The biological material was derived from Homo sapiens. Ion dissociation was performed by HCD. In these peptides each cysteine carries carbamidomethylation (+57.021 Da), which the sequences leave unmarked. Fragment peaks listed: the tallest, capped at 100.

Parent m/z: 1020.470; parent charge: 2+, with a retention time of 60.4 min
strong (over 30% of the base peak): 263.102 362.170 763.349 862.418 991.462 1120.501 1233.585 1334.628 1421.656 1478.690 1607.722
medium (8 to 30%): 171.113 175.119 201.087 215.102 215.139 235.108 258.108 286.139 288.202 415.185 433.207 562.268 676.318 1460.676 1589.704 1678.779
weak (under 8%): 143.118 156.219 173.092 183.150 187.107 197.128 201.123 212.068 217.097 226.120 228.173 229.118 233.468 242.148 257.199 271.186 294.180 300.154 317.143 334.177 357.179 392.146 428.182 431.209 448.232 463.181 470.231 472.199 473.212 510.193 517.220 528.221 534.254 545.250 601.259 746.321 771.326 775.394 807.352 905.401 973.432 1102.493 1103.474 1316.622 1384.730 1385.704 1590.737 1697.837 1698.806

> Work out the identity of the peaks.
VA-CO internal	143.118
VA internal	171.113
AE-CO internal	173.092
y1	175.119
VS internal	187.107
TL-H2O internal	197.128
AE internal	201.087
EV-CO internal	201.123
DV internal	215.102
TL internal	215.139
EV internal	229.118
a2	235.108
AEG internal	258.108
b2	263.102
DVA internal	286.139
y2	288.202
VAE internal	300.154
a3	334.177
VAEG internal	357.179
b3	362.170
y3-NH3	431.209
b4	433.207
y3	448.232
y4-NH3	545.250
b6-H2O	601.259
y5	676.318
y6-NH3	746.321
y6	763.349
b8	807.352
y7	862.418
y8	991.462
y9-H2O	1102.493
y9-NH3	1103.474
y9	1120.501
y10	1233.585
y11-H2O	1316.622
y11	1334.628
y12	1421.656
y14-H2O	1589.704
y14	1607.722
y15	1678.779

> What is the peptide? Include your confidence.
FDVAEGSTLEEVSNNCIR (confidence 0.99)

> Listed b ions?
b2, b3, b4 and b8.

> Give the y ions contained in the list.
y1, y2, y3, y5, y6, y7, y8, y9, y10, y11, y12, y14 and y15.

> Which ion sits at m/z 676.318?
m/z 676.318: y5, the last 5 residues (NNCIR), charge 1+.